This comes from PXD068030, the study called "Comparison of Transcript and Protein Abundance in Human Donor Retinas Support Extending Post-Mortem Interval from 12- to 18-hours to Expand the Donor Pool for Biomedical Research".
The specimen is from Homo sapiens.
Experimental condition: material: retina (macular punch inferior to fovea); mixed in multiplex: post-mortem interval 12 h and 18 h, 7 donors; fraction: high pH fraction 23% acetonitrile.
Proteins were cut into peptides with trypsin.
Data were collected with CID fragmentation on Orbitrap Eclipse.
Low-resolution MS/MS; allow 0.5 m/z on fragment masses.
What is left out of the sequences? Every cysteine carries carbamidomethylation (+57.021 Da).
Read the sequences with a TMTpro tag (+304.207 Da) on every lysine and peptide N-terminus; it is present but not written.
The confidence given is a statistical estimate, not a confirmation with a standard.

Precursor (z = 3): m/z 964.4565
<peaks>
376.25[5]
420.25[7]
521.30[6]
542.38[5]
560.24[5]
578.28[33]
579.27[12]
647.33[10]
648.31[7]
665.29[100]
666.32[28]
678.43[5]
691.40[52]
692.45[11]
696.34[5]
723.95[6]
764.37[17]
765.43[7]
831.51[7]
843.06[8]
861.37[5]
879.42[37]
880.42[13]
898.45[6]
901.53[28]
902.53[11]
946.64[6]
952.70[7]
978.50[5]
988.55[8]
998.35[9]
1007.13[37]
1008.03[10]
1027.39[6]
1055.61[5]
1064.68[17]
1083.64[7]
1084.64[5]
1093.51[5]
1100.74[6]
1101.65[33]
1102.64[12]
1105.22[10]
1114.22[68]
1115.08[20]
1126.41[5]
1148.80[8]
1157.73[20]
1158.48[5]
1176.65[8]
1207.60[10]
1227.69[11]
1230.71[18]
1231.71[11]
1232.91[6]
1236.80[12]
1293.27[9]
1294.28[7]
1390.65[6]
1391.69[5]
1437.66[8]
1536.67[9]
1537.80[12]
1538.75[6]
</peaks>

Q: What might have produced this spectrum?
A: ASDLPLSIECFM[Oxidation]NDVDVSGTMNR
Conf.: 99%

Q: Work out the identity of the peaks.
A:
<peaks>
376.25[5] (b1)
420.25[7] (y3)
521.30[6] (y4)
542.38[5] (?)
560.24[5] (?)
578.28[33] (y5 or b3)
579.27[12] (?)
647.33[10] (y6-H2O)
648.31[7] (?)
665.29[100] (y6)
666.32[28] (y6 M+1)
678.43[5] (?)
691.40[52] (b4)
692.45[11] (b4 M+1)
696.34[5] (?)
723.95[6] (?)
764.37[17] (y7)
765.43[7] (y7 M+1)
831.51[7] (y14^2)
843.06[8] (b12^2)
861.37[5] (y8-H2O)
879.42[37] (y8)
880.42[13] (y8 M+1)
898.45[6] (?)
901.53[28] (b6)
902.53[11] (b6 M+1)
946.64[6] (?)
952.70[7] (y16^2)
978.50[5] (y9)
988.55[8] (b7)
998.35[9] (?)
1007.13[37] (b15^2)
1008.03[10] (?)
1027.39[6] (?)
1055.61[5] (b16-H2O^2)
1064.68[17] (b16^2)
1083.64[7] (b8-H2O)
1084.64[5] (b8-H2O M+1)
1093.51[5] (y10)
1100.74[6] (?)
1101.65[33] (b8)
1102.64[12] (b8 M+1)
1105.22[10] (b17-H2O^2)
1114.22[68] (b17^2)
1115.08[20] (?)
1126.41[5] (?)
1148.80[8] (?)
1157.73[20] (y20^2 or b18^2)
1158.48[5] (?)
1176.65[8] (?)
1207.60[10] (y11)
1227.69[11] (b20-H2O^2)
1230.71[18] (b9)
1231.71[11] (b9 M+1)
1232.91[6] (?)
1236.80[12] (b20^2)
1293.27[9] (b21-H2O^2)
1294.28[7] (?)
1390.65[6] (b10)
1391.69[5] (b10 M+1)
1437.66[8] (?)
1536.67[9] (?)
1537.80[12] (b11)
1538.75[6] (b11 M+1)
</peaks>

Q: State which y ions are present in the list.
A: y3, y4, y6, y7, y8, y9, y10, y11, y14 and y16.

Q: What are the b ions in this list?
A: b1, b4, b6, b7, b8, b9, b10, b11, b12, b15, b16, b17 and b20.

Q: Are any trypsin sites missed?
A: No site was missed.